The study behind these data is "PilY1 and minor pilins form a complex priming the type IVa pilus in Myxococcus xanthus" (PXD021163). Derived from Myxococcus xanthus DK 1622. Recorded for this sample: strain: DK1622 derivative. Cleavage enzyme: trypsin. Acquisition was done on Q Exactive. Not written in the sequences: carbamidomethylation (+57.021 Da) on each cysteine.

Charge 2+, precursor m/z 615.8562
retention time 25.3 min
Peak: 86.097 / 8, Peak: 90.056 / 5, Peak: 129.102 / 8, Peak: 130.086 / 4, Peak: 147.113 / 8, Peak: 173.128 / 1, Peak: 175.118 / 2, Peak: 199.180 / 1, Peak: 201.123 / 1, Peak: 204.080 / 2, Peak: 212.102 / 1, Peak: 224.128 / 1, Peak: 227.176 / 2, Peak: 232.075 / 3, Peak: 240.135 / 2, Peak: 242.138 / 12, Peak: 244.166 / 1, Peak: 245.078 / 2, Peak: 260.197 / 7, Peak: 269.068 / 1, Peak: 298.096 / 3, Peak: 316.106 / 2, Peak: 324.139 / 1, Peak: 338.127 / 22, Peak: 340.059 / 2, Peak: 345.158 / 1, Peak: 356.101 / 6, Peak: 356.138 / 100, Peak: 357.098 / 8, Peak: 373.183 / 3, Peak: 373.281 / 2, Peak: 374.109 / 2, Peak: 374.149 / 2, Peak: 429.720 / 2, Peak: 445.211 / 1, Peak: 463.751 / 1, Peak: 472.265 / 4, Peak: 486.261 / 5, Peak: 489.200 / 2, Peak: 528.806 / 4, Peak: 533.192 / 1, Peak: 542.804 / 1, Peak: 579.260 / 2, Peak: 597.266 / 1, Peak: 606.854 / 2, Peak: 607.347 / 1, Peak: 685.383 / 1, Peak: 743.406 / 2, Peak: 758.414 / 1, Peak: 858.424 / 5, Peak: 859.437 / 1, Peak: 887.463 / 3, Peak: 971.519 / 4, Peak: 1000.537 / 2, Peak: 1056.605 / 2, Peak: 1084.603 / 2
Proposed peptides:
- RTDKIEDLLK, 99%
Error: -0.1 ppm
Matched intensity: 25%
Bond coverage: 5 of 9
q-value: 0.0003
From protein: Ribonuclease, Rne/Rng family (MXAN_5640, Q1D0P4)
Taxon: Myxococcus xanthus
Interpreted peaks:
y_1: 147.11
y_1-H2O: 129.10
immonium L/I: 86.10
y_2: 260.20
b_7: 858.42
b_8^2: 486.26
y_9-H2O^2: 528.81
b_8: 971.52
y_1-NH3: 130.09
b_3: 373.18
b_9: 1084.60
y_3: 373.28
b_7^2: 429.72
parent-H2O^2: 606.85
b_6: 743.41
a_9: 1056.61
parent-NH3^2: 607.35
b_9^2: 542.80